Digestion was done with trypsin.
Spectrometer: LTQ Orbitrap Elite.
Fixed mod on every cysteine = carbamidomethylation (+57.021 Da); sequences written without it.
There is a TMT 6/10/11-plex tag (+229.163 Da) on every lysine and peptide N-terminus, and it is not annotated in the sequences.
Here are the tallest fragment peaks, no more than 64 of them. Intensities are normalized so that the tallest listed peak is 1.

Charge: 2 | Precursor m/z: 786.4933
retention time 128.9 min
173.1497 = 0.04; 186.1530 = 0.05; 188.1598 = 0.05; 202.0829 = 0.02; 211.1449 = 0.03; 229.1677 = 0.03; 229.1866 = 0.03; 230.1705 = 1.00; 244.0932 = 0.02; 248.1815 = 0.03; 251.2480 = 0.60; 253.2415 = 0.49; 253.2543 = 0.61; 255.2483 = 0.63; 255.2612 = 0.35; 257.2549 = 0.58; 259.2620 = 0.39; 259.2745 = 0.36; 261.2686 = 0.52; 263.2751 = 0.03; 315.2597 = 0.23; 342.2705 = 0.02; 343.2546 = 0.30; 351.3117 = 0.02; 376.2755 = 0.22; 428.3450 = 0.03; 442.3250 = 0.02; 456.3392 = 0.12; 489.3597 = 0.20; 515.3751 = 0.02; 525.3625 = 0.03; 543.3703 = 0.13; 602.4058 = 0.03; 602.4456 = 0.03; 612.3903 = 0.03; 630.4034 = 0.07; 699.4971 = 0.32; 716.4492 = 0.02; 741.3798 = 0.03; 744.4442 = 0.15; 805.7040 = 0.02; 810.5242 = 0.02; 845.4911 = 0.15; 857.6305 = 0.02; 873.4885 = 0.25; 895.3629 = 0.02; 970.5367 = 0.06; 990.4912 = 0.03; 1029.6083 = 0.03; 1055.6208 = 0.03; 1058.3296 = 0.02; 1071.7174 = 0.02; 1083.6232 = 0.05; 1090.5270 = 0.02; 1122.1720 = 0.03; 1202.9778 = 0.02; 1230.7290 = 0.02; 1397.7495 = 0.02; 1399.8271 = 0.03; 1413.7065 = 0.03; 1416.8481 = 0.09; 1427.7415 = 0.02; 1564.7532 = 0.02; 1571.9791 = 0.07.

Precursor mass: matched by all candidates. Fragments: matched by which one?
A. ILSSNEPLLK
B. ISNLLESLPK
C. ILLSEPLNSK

A

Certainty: very high, 99%
Peak identities: 230.1705: cleaved tag; 315.2597: a1; 343.2546: b1; 376.2755: y1; 428.3450: a2; 456.3392: b2; 489.3597: y2; 515.3751: a3; 525.3625: b3-H2O; 543.3703: b3; 602.4058: a4; 602.4456: y3; 612.3903: b4-H2O; 630.4034: b4; 699.4971: y4; 716.4492: a5; 744.4442: b5; 810.5242: y5-H2O; 845.4911: a6; 873.4885: b6; 970.5367: b7; 1029.6083: y7; 1083.6232: b8; 1571.9791: precursor